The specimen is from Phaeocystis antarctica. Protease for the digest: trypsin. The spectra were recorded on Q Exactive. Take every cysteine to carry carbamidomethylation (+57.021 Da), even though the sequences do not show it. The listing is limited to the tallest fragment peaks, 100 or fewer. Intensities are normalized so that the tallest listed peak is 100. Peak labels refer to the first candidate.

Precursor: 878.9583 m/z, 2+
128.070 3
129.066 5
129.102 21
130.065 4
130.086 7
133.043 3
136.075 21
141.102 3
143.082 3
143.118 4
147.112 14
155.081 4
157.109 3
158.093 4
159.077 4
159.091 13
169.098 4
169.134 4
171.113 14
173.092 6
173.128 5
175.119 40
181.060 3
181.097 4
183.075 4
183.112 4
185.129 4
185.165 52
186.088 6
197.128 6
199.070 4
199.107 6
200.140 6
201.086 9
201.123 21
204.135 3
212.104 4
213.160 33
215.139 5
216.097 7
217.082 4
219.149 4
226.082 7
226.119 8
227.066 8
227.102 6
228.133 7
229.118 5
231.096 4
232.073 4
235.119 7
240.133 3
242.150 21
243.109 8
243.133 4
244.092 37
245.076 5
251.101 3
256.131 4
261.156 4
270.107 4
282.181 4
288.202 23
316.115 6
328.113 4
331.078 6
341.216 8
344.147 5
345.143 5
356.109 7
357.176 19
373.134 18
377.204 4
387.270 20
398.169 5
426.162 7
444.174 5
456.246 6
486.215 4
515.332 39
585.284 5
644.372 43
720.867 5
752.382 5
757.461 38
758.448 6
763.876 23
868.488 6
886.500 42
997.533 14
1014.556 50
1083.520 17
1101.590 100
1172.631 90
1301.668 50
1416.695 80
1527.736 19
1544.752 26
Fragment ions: 175.119 [y1]; 288.202 [y2]; 387.270 [y3]; 515.332 [y4]; 644.372 [y5]; 757.461 [y6]; 886.500 [y7]; 1014.556 [y8]; 1101.590 [y9]; 1172.631 [y10]; 1301.668 [y11]; 1416.695 [y12]; 1544.752 [y13]; 213.160 [b2]; 341.216 [b3]; 456.246 [b4]; 585.284 [b5]; 157.109 [y1-H2O]; 158.093 [y1-NH3]; 868.488 [y7-H2O]; 997.533 [y8-NH3]; 1527.736 [y13-NH3]; 763.876 [y13-H2O²⁺]; 185.165 [a2]; 159.077 [AS internal]; 173.092 [EA-CO internal]; 183.075 [EA-H2O internal]; 200.140 [QV-CO internal]; 201.086 [EA internal]; 215.139 [EL-CO internal]; 216.097 [SQ internal]; 217.082 [DE-CO internal]; 227.066 [DE-H2O internal]; 228.133 [QV internal]; 242.150 [LQ internal]; 243.133 [EL internal]; 244.092 [QD internal]; 245.076 [DE internal]; 316.115 [DEA internal]; 357.176 [LQD internal]; 373.134 [QDE internal]; 444.174 [QDEA internal]
Best match: VLQDEASQELEQVLR
P(correct): 0.99
Modifications: none
Elemental formula: C74H125N21O28
Calculated monoisotopic mass: 1755.9003 Da
Matched intensity: 74%
Bond coverage: 13 of 14
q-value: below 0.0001
Protein match: Band 7 domain-containing protein (PANT1444_LOCUS13006, A0A7S0HPH7)
Residues: 232-246